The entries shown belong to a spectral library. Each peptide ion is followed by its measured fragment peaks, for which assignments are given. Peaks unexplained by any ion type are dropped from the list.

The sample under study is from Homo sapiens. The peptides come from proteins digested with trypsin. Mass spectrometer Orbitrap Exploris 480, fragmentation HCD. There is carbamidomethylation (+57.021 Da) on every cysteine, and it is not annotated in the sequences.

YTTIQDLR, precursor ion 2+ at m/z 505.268
136.075	82	Imm-Y
175.120	10	y1
187.143	11	int TI-CO
197.127	4	int TI-H2O
215.138	5	int TI
237.122	45	a2
247.106	13	b2-H2O
265.117	15	b2
288.202	48	y2
322.688	4	y5++
348.154	16	b3-H2O
403.229	9	y3
514.261	4	y4-NH3
531.286	46	y4
644.370	34	y5
727.412	6	y6-H2O
745.416	100	y6
846.466	33	y7
Confidence: very strong, 99%